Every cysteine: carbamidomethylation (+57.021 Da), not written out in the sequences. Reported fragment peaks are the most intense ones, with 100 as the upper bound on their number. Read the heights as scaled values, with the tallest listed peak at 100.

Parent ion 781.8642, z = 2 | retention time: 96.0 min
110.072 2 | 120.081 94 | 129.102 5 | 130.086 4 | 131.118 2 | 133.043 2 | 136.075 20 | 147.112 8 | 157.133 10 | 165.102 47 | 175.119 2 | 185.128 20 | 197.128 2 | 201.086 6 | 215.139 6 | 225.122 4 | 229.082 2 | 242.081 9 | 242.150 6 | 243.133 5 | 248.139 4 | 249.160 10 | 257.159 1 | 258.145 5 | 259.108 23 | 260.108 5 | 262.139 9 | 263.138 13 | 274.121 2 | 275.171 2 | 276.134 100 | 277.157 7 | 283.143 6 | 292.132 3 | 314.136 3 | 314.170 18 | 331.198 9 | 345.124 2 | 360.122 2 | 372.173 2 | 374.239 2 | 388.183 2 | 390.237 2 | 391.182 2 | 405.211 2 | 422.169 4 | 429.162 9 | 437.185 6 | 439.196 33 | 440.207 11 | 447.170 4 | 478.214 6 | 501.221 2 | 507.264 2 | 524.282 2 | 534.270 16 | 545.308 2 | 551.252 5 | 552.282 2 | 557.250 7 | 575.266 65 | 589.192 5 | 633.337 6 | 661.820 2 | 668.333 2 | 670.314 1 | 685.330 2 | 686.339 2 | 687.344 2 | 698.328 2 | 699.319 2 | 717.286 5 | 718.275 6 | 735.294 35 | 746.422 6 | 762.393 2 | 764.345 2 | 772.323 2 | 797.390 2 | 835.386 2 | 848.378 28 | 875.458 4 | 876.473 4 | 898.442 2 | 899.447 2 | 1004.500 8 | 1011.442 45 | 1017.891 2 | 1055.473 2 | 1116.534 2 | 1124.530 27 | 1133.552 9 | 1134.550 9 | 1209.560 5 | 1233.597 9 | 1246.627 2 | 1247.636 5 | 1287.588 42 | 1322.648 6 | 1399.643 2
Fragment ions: 276.134 (b_2) | 120.081 (imm. F) | 575.266 (y_5) | 1011.442 (y_8) | 1287.588 (y_10) | 735.294 (y_6) | 439.196 (b_3) | 848.378 (y_7) | 1124.530 (y_9) | 259.108 (b_2-NH3) | 136.075 (imm. Y) | 534.270 (b_4-H2O) | 249.160 (internal-YL-CO) | 429.162 (internal-PSED) | 262.139 (y_2) | 147.112 (y_1) | 557.250 (y_5-H2O) | 277.157 (internal-YL) | 718.275 (y_6-NH3) | 437.185 (internal-YLC) | 478.214 (y_4) | 129.102 (y_1-H2O) | 717.286 (y_6-H2O) | 248.139 (a_2) | 130.086 (y_1-NH3) | 422.169 (b_3-NH3) | 314.136 (internal-PSE) | 699.319 (y_11-H2O++) | 552.282 (b_4) | 133.043 (imm. C(cam)) | 405.211 (internal-QYL) | 274.121 (internal-LC) | 390.237 (internal-LYL) | 524.282 (a_4) | 391.182 (y_3) | 345.124 (internal-CPS)
Peptide call: FQYLYLCPSEDK [almost certain, 99%]
Elemental formula: C72H103N15O22S; Calculated mass: 1561.7123 Da; Cleavages seen: 10 of 11; From protein: SR-related and CTD-associated factor 4 (SCAF4, O95104); Location: 96-107; Order not shown by the fragments: F1-Q2

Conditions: Sample source (organism): Homo sapiens. Conditions of this sample: strain: K562; treatment: none (nuclear proteome); extract: nuclear extract, FASP digest; method: label-free, SAX fractionation; fraction: SAX pH 4. Ion dissociation was performed by HCD.